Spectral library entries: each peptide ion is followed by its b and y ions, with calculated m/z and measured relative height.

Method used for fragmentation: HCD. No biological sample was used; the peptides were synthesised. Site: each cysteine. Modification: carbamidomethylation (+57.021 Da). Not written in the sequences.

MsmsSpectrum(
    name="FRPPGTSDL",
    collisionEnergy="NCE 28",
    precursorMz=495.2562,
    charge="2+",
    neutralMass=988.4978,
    mz_array=[132.10,247.13,278.16,304.18,328.68,334.16,372.20,401.23,429.71,435.21,492.23,498.28,555.30,589.28,656.35,686.34,743.38,842.44,858.41],
    intensity_array=[531,431,13,700,89,65,44,43,201,9,7,13,123,93,329,750,420,52,999],
    ion=["y1","y2","b5²⁺","b2","b6²⁺","y3","b7²⁺","b3","b8²⁺","y4","y5","b4","b5","y6","b6","y7","b7","y8","b8"]
)

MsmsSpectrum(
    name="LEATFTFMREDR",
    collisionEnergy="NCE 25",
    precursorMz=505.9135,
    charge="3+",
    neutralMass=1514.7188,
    mz_array=[175.12,243.13,288.15,290.15,314.17,353.67,415.22,427.20,477.73,551.26,601.78,637.30,671.31,701.82,853.40],
    intensity_array=[28,211,1,24,21,1,4,5,23,67,151,999,1,292,1],
    ion=["y1","b2","y4²⁺","y2","b3","y5²⁺","b4","y6²⁺","y7²⁺","y8²⁺","y9²⁺","y10²⁺","b11²⁺","y11²⁺","y6"]
)

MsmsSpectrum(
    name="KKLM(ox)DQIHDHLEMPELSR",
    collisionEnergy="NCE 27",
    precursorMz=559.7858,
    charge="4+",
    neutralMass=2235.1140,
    mz_array=[129.10,175.12,262.15,301.17,366.69,370.28,375.24,459.24,502.26,504.28,545.94,556.28,601.33,631.82,660.65,682.32,688.36,703.35,732.37,738.87,752.88,818.40,861.41],
    intensity_array=[369,166,61,620,84,30,236,53,422,137,537,134,999,142,138,67,88,219,117,196,460,279,43],
    ion=["b2²⁺","y1","y2","y5²⁺","y6²⁺","b3","y3","b11³⁺","b12³⁺","y4","b13³⁺","y9²⁺","y5","b10²⁺","y16³⁺","y11²⁺","b11²⁺","y17³⁺","y6","y12²⁺","b12²⁺","b13²⁺","y7"]
)

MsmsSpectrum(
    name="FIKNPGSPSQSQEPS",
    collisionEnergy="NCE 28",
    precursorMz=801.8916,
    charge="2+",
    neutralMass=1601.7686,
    mz_array=[203.10,261.16,332.15,389.25,460.20,503.30,528.78,547.24,572.29,600.35,636.32,657.37,671.82,675.29,700.84,744.40,749.37,762.33,859.38,928.49,946.41,1003.43,1056.55,1100.49,1143.58,1214.53,1271.64,1342.62,1400.68],
    intensity_array=[999,53,41,39,9,240,7,14,14,11,21,19,5,11,64,143,4,4,227,11,29,11,55,133,26,22,50,44,218],
    ion=["y2","b2","y3","b3","y4","b4","b10²⁺","y5","b11²⁺","b5","b12²⁺","b6","y13²⁺","y6","b13²⁺","b7","b14²⁺","y7","y8","b9","y9","y10","b10","y11","b11","y12","b12","y13","b13"]
)

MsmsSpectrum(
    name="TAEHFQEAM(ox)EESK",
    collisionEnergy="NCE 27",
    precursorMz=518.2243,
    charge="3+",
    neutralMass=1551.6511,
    mz_array=[147.11,173.09,234.14,293.63,320.14,355.65,357.66,363.19,420.18,422.19,439.19,457.70,484.21,492.23,531.22,557.74,586.26,595.74,626.27,639.27,660.26,690.79,710.30,714.32,726.31,839.35,843.36,914.40,967.40,1061.44,1114.47,1190.48],
    intensity_array=[63,461,290,24,87,146,139,99,13,294,129,142,18,333,57,52,115,21,268,700,9,988,484,250,999,334,274,120,97,23,146,8],
    ion=["y1","b2","y2","b5²⁺","y5²⁺","y6²⁺","b6²⁺","y3","y7²⁺","b7²⁺","b4","b8²⁺","y8²⁺","y4","b9²⁺","y9²⁺","b5","b10²⁺","y10²⁺","y5","b11²⁺","y11²⁺","y6","b6","y12²⁺","y7","b7","b8","y8","b9","y9","b10"]
)

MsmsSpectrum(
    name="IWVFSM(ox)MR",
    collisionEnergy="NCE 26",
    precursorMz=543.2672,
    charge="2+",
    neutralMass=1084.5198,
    mz_array=[175.12,300.17,306.16,344.15,393.69,399.24,453.19,486.73,540.23,546.31,687.30,786.36,972.44],
    intensity_array=[12,621,9,4,15,81,18,47,124,5,562,999,118],
    ion=["y1","b2","y2","y5²⁺","y6²⁺","b3","y3","y7²⁺","y4","b4","y5","y6","y7"]
)

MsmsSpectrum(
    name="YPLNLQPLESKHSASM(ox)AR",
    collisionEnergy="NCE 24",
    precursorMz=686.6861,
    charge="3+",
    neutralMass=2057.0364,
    mz_array=[175.12,261.12,374.21,388.18,488.25,495.74,551.26,560.26,601.33,638.29,665.33,710.88,729.36,754.40,775.35,785.90,842.93,899.47,903.45,947.99,1283.70],
    intensity_array=[65,138,60,277,48,108,69,54,80,385,999,46,252,54,128,199,297,223,43,51,39],
    ion=["y1","b2","b3","y7²⁺","b4","y9²⁺","y5","y10²⁺","b5","y6","y12²⁺","b12²⁺","y13²⁺","b13²⁺","y7","y14²⁺","y15²⁺","y16²⁺","y8","y17²⁺","b11"]
)